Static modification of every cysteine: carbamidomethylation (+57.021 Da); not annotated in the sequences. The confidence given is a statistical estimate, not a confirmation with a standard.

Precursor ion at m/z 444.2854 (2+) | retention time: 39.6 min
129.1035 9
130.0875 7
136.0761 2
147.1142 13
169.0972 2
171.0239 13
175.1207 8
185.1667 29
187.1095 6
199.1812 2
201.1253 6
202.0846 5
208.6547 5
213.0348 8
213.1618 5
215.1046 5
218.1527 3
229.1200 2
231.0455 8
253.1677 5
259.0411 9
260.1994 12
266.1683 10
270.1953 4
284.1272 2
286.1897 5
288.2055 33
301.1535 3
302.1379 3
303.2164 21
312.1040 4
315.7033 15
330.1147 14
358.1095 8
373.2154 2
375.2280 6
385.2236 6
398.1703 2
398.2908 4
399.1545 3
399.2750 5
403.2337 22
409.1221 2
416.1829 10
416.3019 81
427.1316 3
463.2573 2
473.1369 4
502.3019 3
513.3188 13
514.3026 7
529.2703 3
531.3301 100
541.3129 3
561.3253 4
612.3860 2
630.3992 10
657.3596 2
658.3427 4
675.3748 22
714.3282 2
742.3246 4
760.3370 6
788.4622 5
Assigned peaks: 175.1207 -> y1, 288.2055 -> y2, 375.2280 -> y3, 531.3301 -> y4, 266.1683 -> y4++, 270.1953 -> b2, 513.3188 -> b4, 514.3026 -> y4-NH3, 253.1677 -> b2-NH3
First choice: RISRSIR [fairly high, 90%]
Calculated monoisotopic mass: 886.5461 Da
Intensity explained: 30%
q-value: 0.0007
Protein: Secreted frizzled-related protein 2 (SFRP2, Q96HF1)
Location: 285-291
Organism: Homo sapiens
Observed mass: 886.556 Da
Order taken from the database: R1-I2

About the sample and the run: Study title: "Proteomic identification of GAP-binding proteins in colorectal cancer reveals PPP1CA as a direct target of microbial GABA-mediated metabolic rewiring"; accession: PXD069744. Sampled organism(s): Homo sapiens. Experimental condition: strain: RKO; material: cell lysate; health: colorectal cancer; treatment: vehicle (DMSO). Proteins were subjected to digestion with trypsin. Fragmentation: HCD; instrument: Orbitrap Fusion Lumos.